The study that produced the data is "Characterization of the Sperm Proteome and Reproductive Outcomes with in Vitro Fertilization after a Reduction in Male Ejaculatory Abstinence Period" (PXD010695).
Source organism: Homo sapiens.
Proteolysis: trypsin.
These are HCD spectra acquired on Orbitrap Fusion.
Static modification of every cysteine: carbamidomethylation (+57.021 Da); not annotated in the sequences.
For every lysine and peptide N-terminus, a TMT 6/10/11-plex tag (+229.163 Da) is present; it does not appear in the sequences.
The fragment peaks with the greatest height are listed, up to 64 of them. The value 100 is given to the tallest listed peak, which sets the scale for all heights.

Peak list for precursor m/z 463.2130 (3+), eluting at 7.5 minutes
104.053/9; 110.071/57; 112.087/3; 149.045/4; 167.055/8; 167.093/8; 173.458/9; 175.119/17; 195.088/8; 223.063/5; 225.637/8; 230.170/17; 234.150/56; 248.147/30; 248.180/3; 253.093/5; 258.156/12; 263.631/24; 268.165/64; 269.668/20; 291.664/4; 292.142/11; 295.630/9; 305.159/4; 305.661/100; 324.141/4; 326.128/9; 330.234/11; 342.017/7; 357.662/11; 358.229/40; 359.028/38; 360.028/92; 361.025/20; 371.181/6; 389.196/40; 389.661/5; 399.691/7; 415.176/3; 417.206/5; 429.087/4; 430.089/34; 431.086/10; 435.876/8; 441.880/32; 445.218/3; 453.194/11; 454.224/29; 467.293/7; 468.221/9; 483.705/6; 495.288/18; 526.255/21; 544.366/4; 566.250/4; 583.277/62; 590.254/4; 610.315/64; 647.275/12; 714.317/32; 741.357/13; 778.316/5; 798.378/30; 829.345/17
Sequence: QHDMGHM(ox)MR, 0.55 or QHDMGHMM(ox)R, 0.45
These differ only in where the modification sits.
Protein match: Fibronectin (FN1, P02751); Observed mass: 1386.617 Da
Identified fragments for the first candidate: 104.053 Imm-M; 110.071 Imm-H; 112.087 Imm-R-NH3; 175.119 y1; 230.170 cleaved tag; 248.147 b2++; 263.631 y4-CH4SO++; 292.142 y5-CH4SO++; 295.630 y4++; 305.661 b3++; 324.141 y5++; 326.128 MGH internal; 330.234 a1; 357.662 y6-CH4SO++; 358.229 b1; 371.181 b4++; 389.196 y3-CH4SO; 389.661 y6++; 399.691 b5++; 441.880 precursor-CH4SO+++; 453.194 y3; 467.293 a2; 468.221 b6++; 495.288 b2; 526.255 y4-CH4SO; 583.277 y5-CH4SO; 590.254 y4; 610.315 b3; 647.275 y5; 714.317 y6-CH4SO; 741.357 b4; 778.316 y6; 798.378 b5; 829.345 y7-CH4SO